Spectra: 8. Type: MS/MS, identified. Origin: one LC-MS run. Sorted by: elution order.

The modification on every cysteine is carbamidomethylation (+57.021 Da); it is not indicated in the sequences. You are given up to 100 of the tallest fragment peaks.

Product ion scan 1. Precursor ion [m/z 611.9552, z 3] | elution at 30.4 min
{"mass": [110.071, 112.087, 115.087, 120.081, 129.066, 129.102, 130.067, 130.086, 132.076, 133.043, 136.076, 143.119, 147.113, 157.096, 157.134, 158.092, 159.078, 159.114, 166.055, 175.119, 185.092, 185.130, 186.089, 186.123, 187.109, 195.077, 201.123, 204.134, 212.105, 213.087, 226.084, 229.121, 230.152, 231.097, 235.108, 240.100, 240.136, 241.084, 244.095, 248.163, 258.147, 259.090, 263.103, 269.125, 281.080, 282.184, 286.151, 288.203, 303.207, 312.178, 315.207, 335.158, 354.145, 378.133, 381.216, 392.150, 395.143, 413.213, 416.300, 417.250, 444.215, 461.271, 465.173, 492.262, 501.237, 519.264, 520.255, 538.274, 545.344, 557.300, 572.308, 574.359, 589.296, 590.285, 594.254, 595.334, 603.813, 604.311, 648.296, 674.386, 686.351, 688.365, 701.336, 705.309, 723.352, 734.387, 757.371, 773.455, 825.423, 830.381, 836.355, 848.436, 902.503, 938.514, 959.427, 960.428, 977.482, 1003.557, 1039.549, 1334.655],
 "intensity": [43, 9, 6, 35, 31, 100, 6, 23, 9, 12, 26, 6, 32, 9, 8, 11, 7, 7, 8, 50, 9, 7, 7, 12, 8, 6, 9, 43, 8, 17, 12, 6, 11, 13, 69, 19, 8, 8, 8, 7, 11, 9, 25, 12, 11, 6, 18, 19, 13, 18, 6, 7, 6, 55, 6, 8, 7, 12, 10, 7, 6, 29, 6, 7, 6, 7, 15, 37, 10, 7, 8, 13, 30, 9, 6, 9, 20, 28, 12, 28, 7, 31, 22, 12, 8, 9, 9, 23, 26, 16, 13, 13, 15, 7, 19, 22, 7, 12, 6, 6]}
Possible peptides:
#1 EQNQDSETEVEELRK (90%)
Modifications: none; Theoretical neutral mass: 1832.8388 Da; Precursor mass error: +2.7 ppm; Protein match: Oxidation resistance protein 1 (OXR1, A0A5F9C543); Measured neutral mass: 1832.844 Da
Fragment annotation: 129.102 = y(1)-H2O, 147.113 = y(1), 674.386 = y(5), 130.086 = y(1)-NH3, 773.455 = y(6), 240.100 = b(2)-H2O, 902.503 = y(7), 1003.557 = y(8), 416.300 = y(3), 545.344 = y(4), 112.087 = imm. R-NH3, 241.084 = b(2)-NH3, 723.352 = y(12)-NH3 2+, 1334.655 = y(11), 354.145 = b(3)-H2O
Probably co-isolated: DFEEYPEHR [z=2] - 175.119 = y(1), 263.103 = b(2), 312.178 = y(2), 392.150 = b(3), 538.274 = y(4), 701.336 = y(5), 830.381 = y(6), 959.427 = y(7)

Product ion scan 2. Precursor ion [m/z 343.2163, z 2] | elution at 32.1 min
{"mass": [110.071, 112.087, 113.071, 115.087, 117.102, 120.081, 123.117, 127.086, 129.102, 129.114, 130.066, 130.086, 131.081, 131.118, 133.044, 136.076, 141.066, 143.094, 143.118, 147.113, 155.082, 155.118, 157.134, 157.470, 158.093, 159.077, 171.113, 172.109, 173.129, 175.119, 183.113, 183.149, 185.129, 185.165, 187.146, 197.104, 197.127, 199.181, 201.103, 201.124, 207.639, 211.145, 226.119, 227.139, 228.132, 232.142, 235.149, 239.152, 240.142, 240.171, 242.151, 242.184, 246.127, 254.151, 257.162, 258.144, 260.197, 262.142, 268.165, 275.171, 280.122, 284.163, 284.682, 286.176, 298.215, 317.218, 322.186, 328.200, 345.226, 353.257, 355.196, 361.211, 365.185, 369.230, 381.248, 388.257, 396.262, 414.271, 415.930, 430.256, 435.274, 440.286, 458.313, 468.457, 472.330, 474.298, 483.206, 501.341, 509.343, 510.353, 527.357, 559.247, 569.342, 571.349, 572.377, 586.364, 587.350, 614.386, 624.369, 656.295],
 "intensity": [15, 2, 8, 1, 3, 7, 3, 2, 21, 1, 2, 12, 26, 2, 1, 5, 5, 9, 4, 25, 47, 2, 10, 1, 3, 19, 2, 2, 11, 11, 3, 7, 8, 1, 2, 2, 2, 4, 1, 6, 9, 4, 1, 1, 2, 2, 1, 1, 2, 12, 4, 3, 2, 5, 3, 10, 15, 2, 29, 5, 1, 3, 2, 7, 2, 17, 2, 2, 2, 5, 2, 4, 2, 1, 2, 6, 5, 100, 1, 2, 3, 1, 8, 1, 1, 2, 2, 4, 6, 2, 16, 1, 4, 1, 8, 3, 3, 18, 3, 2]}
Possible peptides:
#1 ASLPGIK (99%)
Modifications: none; Theoretical neutral mass: 684.4170 Da; Precursor mass error: +1.5 ppm; Measured neutral mass: 684.418 Da
Fragment annotation: 414.271 = y(4), 268.165 = internal LPG, 131.081 = a(2), 147.113 = y(1), 129.102 = y(1)-H2O, 159.077 = b(2), 614.386 = y(6), 317.218 = y(3), 527.357 = y(5), 260.197 = y(2), 130.086 = y(1)-NH3, 207.639 = y(4) 2+, 141.066 = b(2)-H2O, 396.262 = y(4)-H2O, 254.151 = b(3)-H2O, 242.184 = y(2)-H2O, 381.248 = internal LPGI, 355.196 = internal SLPG

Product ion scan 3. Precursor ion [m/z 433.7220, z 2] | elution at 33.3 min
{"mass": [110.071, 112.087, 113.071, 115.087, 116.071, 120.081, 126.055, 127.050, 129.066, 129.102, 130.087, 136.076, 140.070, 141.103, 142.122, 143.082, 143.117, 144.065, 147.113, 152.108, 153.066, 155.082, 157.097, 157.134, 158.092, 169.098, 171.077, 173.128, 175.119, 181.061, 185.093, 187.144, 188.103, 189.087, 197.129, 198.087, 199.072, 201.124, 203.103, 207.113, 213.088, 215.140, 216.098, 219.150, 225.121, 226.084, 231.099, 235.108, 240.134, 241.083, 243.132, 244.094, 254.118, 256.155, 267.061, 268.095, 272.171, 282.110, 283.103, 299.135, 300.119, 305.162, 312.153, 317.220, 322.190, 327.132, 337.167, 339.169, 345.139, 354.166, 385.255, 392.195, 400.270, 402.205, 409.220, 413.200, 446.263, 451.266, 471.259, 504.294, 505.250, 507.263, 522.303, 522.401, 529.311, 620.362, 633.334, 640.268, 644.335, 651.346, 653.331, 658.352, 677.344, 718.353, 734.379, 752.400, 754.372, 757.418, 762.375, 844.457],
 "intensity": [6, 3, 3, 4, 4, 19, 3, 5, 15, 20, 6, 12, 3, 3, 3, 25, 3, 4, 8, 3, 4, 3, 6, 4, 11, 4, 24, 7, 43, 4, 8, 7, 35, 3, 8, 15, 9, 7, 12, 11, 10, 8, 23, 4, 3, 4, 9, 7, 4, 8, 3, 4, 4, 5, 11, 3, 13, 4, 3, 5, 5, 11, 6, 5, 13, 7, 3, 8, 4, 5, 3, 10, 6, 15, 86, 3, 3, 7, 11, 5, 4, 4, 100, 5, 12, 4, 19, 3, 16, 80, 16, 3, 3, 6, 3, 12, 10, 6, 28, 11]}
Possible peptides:
#1 NTEISFR (99%)
Modifications: none; Theoretical neutral mass: 865.4294 Da; Precursor mass error: +0.1 ppm; Protein match: Fatty acid binding protein 7 (FABP7, G1SFJ8); Measured neutral mass: 865.429 Da
Fragment annotation: 522.303 = y(4), 409.220 = y(3), 651.346 = y(5), 175.119 = y(1), 188.103 = a(2), 216.098 = b(2), 120.081 = imm. F, 633.334 = y(5)-H2O, 198.087 = b(2)-H2O, 322.190 = y(2), 203.103 = internal TE-CO, 752.400 = y(6), 207.113 = internal SF-CO, 158.092 = y(1)-NH3, 305.162 = y(2)-NH3, 392.195 = y(3)-NH3, 213.088 = internal TE-H2O, 231.099 = internal TE, 199.072 = b(2)-NH3, 215.140 = internal EI-CO, 235.108 = internal SF, 327.132 = b(3)-H2O, 201.124 = internal IS, 173.128 = internal IS-CO, 504.294 = y(4)-H2O, 345.139 = b(3), 734.379 = y(6)-H2O, 112.087 = imm. R-NH3, 243.132 = internal EI
Probably co-isolated: QDLPSLDEKPR [z=3] - 244.094 = b(2), 272.171 = y(2), 400.270 = y(3), 529.311 = y(4), 644.335 = y(5), 757.418 = y(6), 844.457 = y(7)

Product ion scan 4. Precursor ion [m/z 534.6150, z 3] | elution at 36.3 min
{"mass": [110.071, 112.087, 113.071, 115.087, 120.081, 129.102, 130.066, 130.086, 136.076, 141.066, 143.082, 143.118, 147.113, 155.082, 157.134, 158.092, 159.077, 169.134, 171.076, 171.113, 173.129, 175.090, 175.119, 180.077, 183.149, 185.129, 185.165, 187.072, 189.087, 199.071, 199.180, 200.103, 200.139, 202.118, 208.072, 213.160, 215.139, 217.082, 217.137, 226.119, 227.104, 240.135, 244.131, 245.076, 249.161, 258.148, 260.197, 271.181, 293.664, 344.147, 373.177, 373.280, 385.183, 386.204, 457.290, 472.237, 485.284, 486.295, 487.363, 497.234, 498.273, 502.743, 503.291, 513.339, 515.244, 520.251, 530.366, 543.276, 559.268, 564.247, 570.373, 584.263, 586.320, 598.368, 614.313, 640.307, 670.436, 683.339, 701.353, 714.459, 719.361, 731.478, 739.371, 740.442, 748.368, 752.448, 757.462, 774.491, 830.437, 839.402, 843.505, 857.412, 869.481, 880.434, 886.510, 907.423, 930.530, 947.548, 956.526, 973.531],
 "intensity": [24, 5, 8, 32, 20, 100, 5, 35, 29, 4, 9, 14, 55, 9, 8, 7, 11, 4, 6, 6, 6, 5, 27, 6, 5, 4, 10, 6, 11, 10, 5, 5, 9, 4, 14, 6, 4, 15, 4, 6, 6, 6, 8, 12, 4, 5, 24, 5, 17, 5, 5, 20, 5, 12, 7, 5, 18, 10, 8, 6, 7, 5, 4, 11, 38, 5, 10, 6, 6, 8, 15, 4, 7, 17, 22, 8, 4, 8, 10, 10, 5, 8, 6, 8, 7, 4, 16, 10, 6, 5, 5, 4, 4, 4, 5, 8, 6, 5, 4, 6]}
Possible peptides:
#1 RVASALPGMESVQEK (99%)
Modifications: none; Theoretical neutral mass: 1600.8243 Da; Precursor mass error: -0.7 ppm; Protein match: RAB6B, member RAS onco family (RAB6B, A0A5F9DRI8); Measured neutral mass: 1600.823 Da
Fragment annotation: 129.102 = y(1)-H2O, 147.113 = y(1), 130.086 = y(1)-NH3, 120.081 = b(2)-NH3 2+, 485.284 = b(5), 598.368 = b(6), 570.373 = a(6), 386.204 = y(3)-H2O, 701.353 = y(6)-H2O, 907.423 = y(8), 457.290 = a(5), 130.066 = y(2)-NH3 2+, 719.361 = y(6), 258.148 = y(2)-H2O, 502.743 = y(9) 2+, 112.087 = imm. R-NH3, 503.291 = y(4), 752.448 = b(8)

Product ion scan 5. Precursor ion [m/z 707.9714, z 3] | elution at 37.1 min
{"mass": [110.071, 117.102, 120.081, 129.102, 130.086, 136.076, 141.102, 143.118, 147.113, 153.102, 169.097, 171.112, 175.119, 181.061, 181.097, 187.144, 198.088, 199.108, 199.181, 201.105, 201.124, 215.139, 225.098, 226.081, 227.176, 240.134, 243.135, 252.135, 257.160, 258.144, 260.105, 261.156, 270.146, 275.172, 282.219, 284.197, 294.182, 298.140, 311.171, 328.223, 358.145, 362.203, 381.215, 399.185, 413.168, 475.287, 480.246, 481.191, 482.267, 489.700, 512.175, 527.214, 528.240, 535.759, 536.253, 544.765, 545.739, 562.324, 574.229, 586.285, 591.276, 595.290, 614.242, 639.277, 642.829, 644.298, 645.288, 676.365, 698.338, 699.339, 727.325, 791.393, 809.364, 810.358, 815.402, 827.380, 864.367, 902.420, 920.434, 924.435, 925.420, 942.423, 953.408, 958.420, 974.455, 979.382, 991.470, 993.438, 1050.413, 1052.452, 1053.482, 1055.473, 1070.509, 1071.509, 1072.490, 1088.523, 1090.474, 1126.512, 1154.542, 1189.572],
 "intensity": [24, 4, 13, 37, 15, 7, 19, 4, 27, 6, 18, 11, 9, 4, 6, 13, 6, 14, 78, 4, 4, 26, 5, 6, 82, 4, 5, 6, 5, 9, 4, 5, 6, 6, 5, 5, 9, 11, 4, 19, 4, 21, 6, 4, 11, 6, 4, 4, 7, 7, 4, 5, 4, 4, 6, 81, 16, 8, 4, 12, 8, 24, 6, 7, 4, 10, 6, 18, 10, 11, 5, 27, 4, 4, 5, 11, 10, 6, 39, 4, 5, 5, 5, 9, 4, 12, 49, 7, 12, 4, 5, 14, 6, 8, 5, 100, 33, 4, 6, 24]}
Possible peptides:
#1 QNLEGDHSDAPMETDTSFK (99%)
Modifications: none; Theoretical neutral mass: 2120.8957 Da; Precursor mass error: -1.6 ppm; Protein match: Heat shock 70 kDa protein 4L (HSPA4L, G1U0U5); Measured neutral mass: 2120.892 Da
Fragment annotation: 129.102 = y(1)-H2O, 147.113 = y(1), 110.071 = imm. H, 130.086 = y(1)-NH3, 1055.473 = y(9), 120.081 = imm. F, 1050.413 = b(10)-NH3, 979.382 = b(9)-NH3, 827.380 = y(7), 698.338 = y(6), 294.182 = y(2), 958.420 = y(8), 489.700 = b(9)-H2O 2+, 482.267 = y(4), 639.277 = b(6)-H2O, 381.215 = y(3), 226.081 = b(2)-NH3, 225.098 = b(2)-H2O, 810.358 = y(7)-NH3, 809.364 = y(7)-H2O, 528.240 = y(9) 2+, 1126.512 = y(10)

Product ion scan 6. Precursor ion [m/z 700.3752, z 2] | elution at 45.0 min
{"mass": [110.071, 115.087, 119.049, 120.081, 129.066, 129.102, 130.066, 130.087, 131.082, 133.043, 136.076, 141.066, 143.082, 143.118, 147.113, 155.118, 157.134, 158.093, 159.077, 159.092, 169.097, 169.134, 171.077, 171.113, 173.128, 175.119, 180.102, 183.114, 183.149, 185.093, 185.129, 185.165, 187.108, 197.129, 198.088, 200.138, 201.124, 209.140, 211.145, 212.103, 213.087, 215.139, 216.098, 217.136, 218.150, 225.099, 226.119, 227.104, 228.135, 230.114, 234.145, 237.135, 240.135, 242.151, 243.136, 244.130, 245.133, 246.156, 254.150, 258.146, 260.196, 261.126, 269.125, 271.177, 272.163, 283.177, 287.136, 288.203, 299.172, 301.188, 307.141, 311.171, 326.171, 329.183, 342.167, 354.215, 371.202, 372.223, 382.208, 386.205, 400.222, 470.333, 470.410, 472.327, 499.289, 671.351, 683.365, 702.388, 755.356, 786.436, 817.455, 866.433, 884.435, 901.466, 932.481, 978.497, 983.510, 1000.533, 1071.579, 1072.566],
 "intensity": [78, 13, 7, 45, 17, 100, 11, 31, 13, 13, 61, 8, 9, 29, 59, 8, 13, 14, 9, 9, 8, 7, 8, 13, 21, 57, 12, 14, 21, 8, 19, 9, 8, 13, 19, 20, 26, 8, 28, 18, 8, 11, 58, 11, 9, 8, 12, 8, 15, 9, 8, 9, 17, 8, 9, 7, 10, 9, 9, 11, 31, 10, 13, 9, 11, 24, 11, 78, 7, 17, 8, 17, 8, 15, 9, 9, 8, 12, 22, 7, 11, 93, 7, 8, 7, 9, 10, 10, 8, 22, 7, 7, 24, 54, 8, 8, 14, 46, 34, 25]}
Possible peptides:
#1 AGSLAVDNSDPILK (99%)
Modifications: none; Theoretical neutral mass: 1398.7355 Da; Precursor mass error: +0.3 ppm; Protein match: Glycogen debranching enzyme (AGL, P35574); Measured neutral mass: 1398.736 Da
Fragment annotation: 129.102 = y(1)-H2O, 470.333 = y(4), 147.113 = y(1), 216.098 = b(3), 901.466 = y(8), 1000.533 = y(9), 1071.579 = y(10), 130.087 = y(1)-NH3, 260.196 = y(2), 884.435 = y(8)-NH3, 382.208 = b(5)-H2O, 786.436 = y(7), 198.088 = b(3)-H2O, 129.066 = b(2), 311.171 = b(4)-H2O, 240.135 = internal GSL-H2O, 301.188 = a(4), 329.183 = b(4), 983.510 = y(9)-NH3, 372.223 = a(5), 400.222 = b(5), 272.163 = internal SLA, 258.146 = internal GSL, 254.150 = internal SLA-H2O, 326.171 = internal DPI, 499.289 = b(6)

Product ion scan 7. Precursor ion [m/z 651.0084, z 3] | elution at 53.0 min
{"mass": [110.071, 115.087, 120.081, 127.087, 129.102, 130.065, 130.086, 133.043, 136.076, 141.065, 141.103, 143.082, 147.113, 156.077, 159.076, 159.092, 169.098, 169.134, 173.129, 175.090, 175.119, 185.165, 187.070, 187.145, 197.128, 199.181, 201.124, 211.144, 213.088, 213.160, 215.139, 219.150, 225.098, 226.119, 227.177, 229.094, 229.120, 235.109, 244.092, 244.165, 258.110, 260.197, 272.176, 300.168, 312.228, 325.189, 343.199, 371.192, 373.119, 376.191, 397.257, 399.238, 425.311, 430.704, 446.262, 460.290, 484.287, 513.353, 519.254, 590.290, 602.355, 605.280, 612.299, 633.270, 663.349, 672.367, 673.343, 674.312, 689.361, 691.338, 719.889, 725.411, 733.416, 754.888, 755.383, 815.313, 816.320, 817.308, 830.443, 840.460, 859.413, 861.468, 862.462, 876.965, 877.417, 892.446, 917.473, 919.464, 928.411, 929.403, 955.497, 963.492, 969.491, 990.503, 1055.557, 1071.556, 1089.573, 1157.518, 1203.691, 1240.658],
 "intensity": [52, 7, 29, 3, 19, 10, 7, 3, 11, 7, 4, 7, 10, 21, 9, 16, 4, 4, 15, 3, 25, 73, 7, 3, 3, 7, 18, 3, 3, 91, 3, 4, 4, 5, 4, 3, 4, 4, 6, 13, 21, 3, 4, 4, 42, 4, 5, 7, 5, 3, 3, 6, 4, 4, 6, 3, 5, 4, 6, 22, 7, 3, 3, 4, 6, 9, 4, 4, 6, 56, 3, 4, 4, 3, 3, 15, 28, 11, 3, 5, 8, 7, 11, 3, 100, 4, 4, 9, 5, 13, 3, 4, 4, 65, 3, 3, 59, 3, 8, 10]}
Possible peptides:
#1 ISIEMHGTLEDQLSHLK (90%)
Modifications: none; Theoretical neutral mass: 1949.9881 Da; Precursor mass error: +7.8 ppm; Protein match: Actinin alpha 4 (ACTN4, G1TUC8); Measured neutral mass: 1950.003 Da
Fragment annotation: 110.071 = imm. H, 129.102 = y(1)-H2O, 201.124 = b(2), 173.129 = a(2), 147.113 = y(1), 1240.658 = y(11), 919.464 = y(16) 2+, 130.086 = y(1)-NH3, 689.361 = y(12) 2+, 484.287 = y(4), 840.460 = y(7), 969.491 = y(8), 755.383 = y(13) 2+ 13C, 754.888 = y(13) 2+, 260.197 = y(2), 397.257 = y(3)

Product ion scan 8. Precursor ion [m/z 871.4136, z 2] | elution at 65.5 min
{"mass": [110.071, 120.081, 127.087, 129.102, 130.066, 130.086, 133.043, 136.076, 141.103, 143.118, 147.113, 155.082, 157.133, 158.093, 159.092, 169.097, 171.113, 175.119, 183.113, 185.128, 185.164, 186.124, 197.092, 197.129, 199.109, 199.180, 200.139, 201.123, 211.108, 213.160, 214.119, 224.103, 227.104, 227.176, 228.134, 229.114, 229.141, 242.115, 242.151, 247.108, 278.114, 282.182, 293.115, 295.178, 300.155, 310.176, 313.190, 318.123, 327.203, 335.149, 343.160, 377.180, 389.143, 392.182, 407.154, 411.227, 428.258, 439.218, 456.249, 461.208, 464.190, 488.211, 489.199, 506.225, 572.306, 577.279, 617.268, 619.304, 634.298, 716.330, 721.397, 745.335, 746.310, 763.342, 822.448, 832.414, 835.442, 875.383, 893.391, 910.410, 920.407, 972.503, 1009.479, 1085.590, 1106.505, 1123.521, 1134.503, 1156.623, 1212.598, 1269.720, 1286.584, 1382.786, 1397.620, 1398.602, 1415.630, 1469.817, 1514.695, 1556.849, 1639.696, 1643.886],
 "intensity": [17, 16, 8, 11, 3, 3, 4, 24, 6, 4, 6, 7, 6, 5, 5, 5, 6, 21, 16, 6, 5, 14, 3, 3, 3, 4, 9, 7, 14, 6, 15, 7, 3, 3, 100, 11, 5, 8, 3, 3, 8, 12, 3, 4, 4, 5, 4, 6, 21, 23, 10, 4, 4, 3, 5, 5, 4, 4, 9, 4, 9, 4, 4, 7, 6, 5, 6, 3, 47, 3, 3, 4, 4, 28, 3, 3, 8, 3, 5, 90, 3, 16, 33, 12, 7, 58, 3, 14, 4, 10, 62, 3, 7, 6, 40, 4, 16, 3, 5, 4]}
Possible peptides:
#1 LNVEYNVFEGLECR (99%)
Modifications: only the fixed ones; Theoretical neutral mass: 1740.8141 Da; Precursor mass error: -0.8 ppm; Protein match: Dihydropyrimidinase like 4 (DPYSL4, G1TQI2); Measured neutral mass: 1740.813 Da
Fragment annotation: 228.134 = b(2), 910.410 = y(7), 1286.584 = y(10), 1123.521 = y(9), 634.298 = y(5), 1415.630 = y(11), 1009.479 = y(8), 763.342 = y(6), 136.076 = imm. Y, 335.149 = y(2), 175.119 = y(1), 327.203 = b(3), 1514.695 = y(12), 120.081 = imm. F, 214.119 = internal NV, 211.108 = b(2)-NH3, 186.124 = internal NV-CO, 343.160 = internal NVE, 464.190 = y(3), 200.139 = a(2), 456.249 = b(4), 278.114 = internal YN, 506.225 = internal NVEY, 1397.620 = y(11)-H2O, 318.123 = y(2)-NH3, 1398.602 = y(11)-NH3, 617.268 = y(5)-NH3, 171.113 = internal GL, 407.154 = internal EYN, 310.176 = b(3)-NH3, 158.093 = y(1)-NH3, 893.391 = y(7)-NH3, 577.279 = y(4), 745.335 = y(6)-H2O, 389.143 = internal EYN-H2O, 439.218 = b(4)-NH3, 377.180 = internal YNV, 300.155 = internal EGL, 133.043 = imm. C(cam), 746.310 = y(6)-NH3, 143.118 = internal GL-CO, 716.330 = b(6)-NH3, 832.414 = b(7), 619.304 = b(5), 392.182 = internal VEY, 293.115 = internal EY

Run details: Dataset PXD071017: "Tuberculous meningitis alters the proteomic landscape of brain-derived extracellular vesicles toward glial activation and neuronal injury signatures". The sample derives from Oryctolagus cuniculus. Brain-derived extracellular vesicles were isolated from young rabbits with tuberculous meningitis (Mycobacterium tuberculosis infection) and from age-matched uninfected controls. Label-free proteomics compared the EV protein content between infected and uninfected animals, with 5 animals per group. Sample details: material: brain-derived extracellular vesicles. enzyme=trypsin. Acquired on Orbitrap Exploris 240.